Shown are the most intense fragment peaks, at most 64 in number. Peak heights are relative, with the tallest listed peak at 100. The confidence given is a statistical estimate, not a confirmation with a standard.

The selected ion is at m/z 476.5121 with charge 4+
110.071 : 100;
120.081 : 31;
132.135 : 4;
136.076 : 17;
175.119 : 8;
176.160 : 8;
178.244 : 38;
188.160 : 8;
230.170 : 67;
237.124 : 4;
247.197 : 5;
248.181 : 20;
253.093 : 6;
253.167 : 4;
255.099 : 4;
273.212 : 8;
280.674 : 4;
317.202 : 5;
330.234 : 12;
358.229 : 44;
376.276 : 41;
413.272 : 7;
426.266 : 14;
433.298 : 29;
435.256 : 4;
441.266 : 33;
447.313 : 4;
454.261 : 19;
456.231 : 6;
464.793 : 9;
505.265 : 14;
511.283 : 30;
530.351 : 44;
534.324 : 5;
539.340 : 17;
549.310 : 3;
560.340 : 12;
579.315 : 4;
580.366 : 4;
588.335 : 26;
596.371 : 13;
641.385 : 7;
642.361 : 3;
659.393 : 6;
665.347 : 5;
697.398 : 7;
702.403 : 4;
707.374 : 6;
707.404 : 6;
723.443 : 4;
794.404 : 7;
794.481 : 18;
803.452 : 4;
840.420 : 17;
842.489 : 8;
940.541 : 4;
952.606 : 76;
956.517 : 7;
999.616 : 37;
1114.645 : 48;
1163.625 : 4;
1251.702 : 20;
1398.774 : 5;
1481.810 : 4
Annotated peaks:
* 110.071 = H immonium
* 120.081 = F immonium
* 230.170 = tag ion
* 253.093 = internal-HD
* 330.234 = a1
* 358.229 = b1
* 376.276 = y1
* 433.298 = y2
* 441.266 = b2-CH4SO
* 464.793 = y6²⁺
* 505.265 = b2
* 530.351 = y3
* 549.310 = y8-NH3²⁺
* 588.335 = b3-CH4SO
* 641.385 = y4-H2O
* 642.361 = y4-NH3
* 659.393 = y4
* 840.420 = b5-CH4SO
* 999.616 = y7
* 1114.645 = y8
* 1251.702 = y9
* 1398.774 = y10
* 1481.810 = y11-CH4SO
Likeliest peptide: (+229.16)-QM(+15.99)FHDALREPGK(+229.16), secure
Modified residues: a TMT 6/10/11-plex tag on the N-terminus, oxidation on M2 and a TMT 6/10/11-plex tag on K12
Mass error: +0.3 ppm
Matched intensity: 58%
Backbone bonds with an ion: 10 of 11
Measured neutral mass: 1902.019 Da

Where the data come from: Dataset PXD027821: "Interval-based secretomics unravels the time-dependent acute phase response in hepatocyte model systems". Species of origin: Homo sapiens. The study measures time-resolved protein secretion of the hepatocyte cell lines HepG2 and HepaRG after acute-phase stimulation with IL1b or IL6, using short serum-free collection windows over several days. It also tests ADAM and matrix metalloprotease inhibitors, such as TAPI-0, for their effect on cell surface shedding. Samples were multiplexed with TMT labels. Conditions of this sample: material: secretome (cell culture supernatant). Digestion protease: trypsin. Measured on Q Exactive.